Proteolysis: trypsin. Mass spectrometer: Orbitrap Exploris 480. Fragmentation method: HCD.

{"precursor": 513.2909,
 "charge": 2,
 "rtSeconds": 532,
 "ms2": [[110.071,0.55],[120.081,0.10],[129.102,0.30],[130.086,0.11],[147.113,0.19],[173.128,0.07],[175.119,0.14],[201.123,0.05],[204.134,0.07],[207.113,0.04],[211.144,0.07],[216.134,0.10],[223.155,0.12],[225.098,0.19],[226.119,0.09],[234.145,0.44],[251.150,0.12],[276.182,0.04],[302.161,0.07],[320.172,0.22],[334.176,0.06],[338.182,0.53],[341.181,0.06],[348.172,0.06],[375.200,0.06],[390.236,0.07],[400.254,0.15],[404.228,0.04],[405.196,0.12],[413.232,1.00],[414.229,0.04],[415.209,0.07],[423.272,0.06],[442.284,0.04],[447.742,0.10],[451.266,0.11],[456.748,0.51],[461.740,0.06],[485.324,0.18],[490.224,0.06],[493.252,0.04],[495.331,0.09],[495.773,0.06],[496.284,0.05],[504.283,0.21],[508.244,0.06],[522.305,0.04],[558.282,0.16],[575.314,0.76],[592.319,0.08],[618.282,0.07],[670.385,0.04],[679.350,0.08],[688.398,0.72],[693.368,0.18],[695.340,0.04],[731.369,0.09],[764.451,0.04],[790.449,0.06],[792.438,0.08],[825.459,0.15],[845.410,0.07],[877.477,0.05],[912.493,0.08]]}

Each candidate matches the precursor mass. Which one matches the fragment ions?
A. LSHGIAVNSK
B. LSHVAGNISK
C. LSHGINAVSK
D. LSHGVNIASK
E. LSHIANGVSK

E
Ion matches (b and y): 10 for A, 11 for B, 11 for C, 10 for D and 15 for E.

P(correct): 0.99
Annotated peaks:
- H immonium, 110.071
- y1-H2O, 129.102
- y1-NH3, 130.086
- y1, 147.113
- a2, 173.128
- b2, 201.123
- y2-H2O, 216.134
- int HI-CO, 223.155
- int SH, 225.098
- y2, 234.145
- int HI, 251.150
- b3-H2O, 320.172
- b3, 338.182
- y4, 390.236
- y8-H2O(2+), 404.228
- y8(2+), 413.232
- a4, 423.272
- y9-H2O(2+), 447.742
- b4, 451.266
- y9(2+), 456.748
- b5, 522.305
- y6, 575.314
- y7-H2O, 670.385
- y7, 688.398
- b7, 693.368
- b8, 792.438
- y8, 825.459
- y9, 912.493
Another precursor seems to contribute: ARAMQHNLQDAER/3 at m/z 513.92, with y1 175.119, y3 375.200, y4 490.224, b5 558.282, y5 618.282, b6 695.340, y6 731.369, y7 845.410